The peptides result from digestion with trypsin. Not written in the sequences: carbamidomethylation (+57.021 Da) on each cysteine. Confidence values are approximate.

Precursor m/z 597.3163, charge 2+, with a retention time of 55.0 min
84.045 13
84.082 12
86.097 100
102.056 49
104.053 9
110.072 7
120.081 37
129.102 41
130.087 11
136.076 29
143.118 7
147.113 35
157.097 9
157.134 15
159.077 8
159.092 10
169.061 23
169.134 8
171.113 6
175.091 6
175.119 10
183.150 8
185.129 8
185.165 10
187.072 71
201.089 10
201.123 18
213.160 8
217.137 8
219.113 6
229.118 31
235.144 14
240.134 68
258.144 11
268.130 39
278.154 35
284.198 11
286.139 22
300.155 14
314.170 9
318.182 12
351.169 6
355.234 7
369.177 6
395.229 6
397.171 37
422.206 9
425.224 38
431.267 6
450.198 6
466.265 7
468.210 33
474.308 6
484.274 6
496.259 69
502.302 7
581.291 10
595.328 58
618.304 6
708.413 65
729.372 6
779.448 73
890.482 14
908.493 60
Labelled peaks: {"84.045": "immonium E-H2O", "84.082": "immonium K-NH3", "86.097": "immonium L/I", "102.056": "a1", "104.053": "immonium M", "120.081": "immonium F", "129.102": "y1-H2O", "130.087": "y1-NH3", "143.118": "internal VA-CO", "147.113": "y1", "157.097": "internal GV", "157.134": "internal AL-CO", "159.077": "a2", "169.061": "b2-H2O", "171.113": "internal VA", "185.129": "internal AL", "185.165": "internal LV-CO", "187.072": "b2", "201.089": "internal EA", "201.123": "internal VE-CO", "213.160": "internal LV", "219.113": "internal AF", "229.118": "internal VE", "258.144": "a3", "268.130": "b3-H2O", "278.154": "y2", "284.198": "internal ALV", "286.139": "b3", "300.155": "internal VEA", "314.170": "internal EAL", "318.182": "internal VAF", "355.234": "internal ALVA", "397.171": "b4-H2O", "425.224": "y3", "431.267": "internal LVAF", "468.210": "b5-H2O", "496.259": "y4", "581.291": "b6-H2O", "595.328": "y5", "708.413": "y6", "779.448": "y7", "890.482": "y8-H2O", "908.493": "y8"}
Candidates:
* EGVEALVAFMK - 99%
Modifications: none
Elemental formula: C54H88N12O16S
Matched intensity: 83%
Cleavages seen: 9 of 10
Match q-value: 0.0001
Order taken from the database: E1-G2